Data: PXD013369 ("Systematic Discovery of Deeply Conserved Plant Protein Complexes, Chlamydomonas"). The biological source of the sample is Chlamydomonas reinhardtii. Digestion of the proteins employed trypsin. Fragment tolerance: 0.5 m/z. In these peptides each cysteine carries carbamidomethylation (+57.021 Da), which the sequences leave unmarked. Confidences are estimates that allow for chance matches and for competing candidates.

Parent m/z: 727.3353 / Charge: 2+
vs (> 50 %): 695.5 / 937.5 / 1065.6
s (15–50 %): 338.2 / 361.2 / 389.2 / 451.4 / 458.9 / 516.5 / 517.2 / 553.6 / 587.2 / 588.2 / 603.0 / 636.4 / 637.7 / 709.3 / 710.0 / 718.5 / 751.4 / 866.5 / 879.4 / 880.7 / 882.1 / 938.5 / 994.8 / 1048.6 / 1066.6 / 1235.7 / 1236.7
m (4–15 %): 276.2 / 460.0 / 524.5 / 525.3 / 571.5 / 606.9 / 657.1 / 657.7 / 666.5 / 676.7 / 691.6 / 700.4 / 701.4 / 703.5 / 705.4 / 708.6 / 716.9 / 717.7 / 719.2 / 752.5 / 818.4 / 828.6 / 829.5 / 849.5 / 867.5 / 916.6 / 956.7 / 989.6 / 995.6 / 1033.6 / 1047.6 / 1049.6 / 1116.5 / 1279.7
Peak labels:
y9	1065.6
y8	937.5
y7	866.5
y9 M+1	1066.6
y11	1235.7
precursor-H2O 2+	718.5
b5	517.2
a4	361.2
y5	636.4
y8 M+1	938.5
y9-NH3	1048.6
y6	751.4
b4	389.2
y3	451.4
y2	338.2
y11 M+1	1236.7
b11	1116.5
b7	703.5
b8	818.4
y9-NH3 M+1	1049.6
y7 M+1	867.5
b3	276.2
y7-NH3	849.5
y6 M+1	752.5
b12	1279.7
y9-H2O	1047.6
Match: AM[+15.9949]GIQADDGQIYR (confident, 99%)
Chemical formula: C60H96N18O22S
Theoretical neutral mass: 1452.6667 Da
Precursor mass error: -7.3 ppm
Organism: Chlamydomonas reinhardtii